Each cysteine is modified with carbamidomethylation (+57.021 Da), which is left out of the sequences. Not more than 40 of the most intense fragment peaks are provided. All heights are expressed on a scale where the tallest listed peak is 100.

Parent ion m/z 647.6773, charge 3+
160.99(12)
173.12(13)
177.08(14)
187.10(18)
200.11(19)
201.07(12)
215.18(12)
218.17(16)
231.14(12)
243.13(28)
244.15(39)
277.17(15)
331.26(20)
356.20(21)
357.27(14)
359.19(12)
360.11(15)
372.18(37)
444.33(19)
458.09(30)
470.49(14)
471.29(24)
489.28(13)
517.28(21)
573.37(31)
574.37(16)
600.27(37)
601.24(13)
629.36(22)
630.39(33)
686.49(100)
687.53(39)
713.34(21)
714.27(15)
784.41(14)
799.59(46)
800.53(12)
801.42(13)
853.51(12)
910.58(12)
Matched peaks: y2-H2O at 200.11, y2 at 218.17, b2 at 244.15, y3 at 331.26, b3 at 372.18, y4 at 444.33, b4 at 471.29, y5 at 573.37, b5 at 600.27, b5 isotope at 601.24, y6 at 686.49, y6 isotope at 687.53, b6 at 713.34, b7 at 784.41, y7 at 799.59, y7 isotope at 800.53, b15-H2O++ at 853.51, y8-NH3 at 910.58
Top hit: DQQVELADDQILEIIAK
Confidence: 0.99
Calculated mass: 1940.0102 Da
Explained intensity: 58%
Bond coverage: 12 of 16
Neutral mass: 1940.010 Da
Residues the ladder does not order: D1-Q2, D8-Q10, A16-K17

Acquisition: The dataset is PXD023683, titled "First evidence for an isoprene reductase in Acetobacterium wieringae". Recorded for this sample: organism: enrichment culture (Acetobacterium wieringae and Comamonas sp.); material: cells; medium: H2/bicarbonate minimal medium; treatment: isoprene; time: 10 days. Proteolytic enzyme: trypsin. Instrument and fragmentation method: Orbitrap Fusion Lumos, HCD. Low-resolution MS/MS; allow 0.5 m/z on fragment masses.